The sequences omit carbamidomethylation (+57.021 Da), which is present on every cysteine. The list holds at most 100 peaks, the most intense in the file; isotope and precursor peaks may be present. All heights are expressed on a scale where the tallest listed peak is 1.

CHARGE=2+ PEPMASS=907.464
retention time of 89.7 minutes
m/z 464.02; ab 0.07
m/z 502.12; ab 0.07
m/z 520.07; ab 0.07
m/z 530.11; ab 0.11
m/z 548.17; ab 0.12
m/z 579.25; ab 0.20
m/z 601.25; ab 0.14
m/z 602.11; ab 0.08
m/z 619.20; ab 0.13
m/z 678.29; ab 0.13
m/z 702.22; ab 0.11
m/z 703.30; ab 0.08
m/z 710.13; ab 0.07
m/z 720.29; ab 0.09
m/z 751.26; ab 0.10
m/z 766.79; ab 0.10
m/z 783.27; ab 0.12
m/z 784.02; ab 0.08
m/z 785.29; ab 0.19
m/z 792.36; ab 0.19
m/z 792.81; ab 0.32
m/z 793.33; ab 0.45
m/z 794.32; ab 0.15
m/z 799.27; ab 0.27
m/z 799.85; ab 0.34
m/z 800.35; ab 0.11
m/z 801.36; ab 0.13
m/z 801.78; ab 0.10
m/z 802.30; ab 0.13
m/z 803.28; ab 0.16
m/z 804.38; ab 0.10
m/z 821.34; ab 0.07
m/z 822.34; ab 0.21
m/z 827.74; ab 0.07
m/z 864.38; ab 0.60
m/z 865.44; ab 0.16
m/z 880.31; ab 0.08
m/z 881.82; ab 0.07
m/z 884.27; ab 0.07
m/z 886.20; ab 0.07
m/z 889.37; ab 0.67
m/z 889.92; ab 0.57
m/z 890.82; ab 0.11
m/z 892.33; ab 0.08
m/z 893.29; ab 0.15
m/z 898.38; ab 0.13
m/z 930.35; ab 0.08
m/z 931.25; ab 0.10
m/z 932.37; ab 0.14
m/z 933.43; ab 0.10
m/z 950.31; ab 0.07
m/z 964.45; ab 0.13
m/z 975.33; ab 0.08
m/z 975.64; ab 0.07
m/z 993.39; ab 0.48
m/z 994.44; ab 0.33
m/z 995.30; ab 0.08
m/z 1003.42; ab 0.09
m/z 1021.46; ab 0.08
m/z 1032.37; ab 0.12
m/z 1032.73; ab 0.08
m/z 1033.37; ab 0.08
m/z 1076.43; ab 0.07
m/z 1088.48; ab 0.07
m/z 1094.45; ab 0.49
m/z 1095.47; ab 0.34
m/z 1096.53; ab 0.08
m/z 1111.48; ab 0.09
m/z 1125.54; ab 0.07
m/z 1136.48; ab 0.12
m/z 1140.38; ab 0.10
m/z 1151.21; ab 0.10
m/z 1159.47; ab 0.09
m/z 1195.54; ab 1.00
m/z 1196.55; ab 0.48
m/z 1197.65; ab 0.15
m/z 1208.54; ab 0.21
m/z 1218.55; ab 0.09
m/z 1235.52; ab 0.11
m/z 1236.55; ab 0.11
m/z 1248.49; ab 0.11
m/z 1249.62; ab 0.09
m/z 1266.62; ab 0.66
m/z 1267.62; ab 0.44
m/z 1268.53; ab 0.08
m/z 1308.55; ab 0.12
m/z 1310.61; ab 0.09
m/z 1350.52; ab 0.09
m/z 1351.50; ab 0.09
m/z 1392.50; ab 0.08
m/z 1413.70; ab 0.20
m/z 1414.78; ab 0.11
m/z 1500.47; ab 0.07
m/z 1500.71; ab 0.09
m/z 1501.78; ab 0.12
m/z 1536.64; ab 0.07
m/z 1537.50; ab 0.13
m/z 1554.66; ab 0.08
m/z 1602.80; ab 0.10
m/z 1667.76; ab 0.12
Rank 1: LVTSFATTEADVDGFLK - 99%
Chemical formula: C82H128N18O28
Calculated mass: 1812.9145 Da
Neutral mass: 1812.913 Da
Peak labels: 548.17 b5; 579.25 y5; 601.25 b6-H2O; 619.20 b6; 678.29 y6; 702.22 b7-H2O; 720.29 b7; 793.33 y7; 794.32 y7 M+1; 801.36 y15(2+); 803.28 b8-H2O; 804.38 b8-H2O M+1; 821.34 b8; 864.38 y8; 865.44 y8 M+1; 898.38 precursor-H2O(2+); 932.37 b9-H2O; 933.43 b9-H2O M+1; 950.31 b9; 975.33 y9-H2O; 993.39 y9; 994.44 y9 M+1; 1003.42 b10-H2O; 1021.46 b10; 1076.43 y10-H2O; 1094.45 y10; 1095.47 y10 M+1; 1136.48 b11; 1195.54 y11; 1196.55 y11 M+1; 1235.52 b12; 1236.55 b12 M+1; 1266.62 y12; 1267.62 y12 M+1; 1350.52 b13; 1413.70 y13; 1414.78 y13 M+1; 1500.71 y14; 1536.64 b15-H2O; 1554.66 b15; 1667.76 b16

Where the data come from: The sample analysed here came from Rhizobium cf. leguminosarum. Recorded for this sample: material: whole cell lysate; treatment: sulfoquinovose. The sample was digested using trypsin. Instrument = LTQ Orbitrap Elite; fragmentation = CID. Low-resolution MS/MS; allow 0.5 m/z on fragment masses.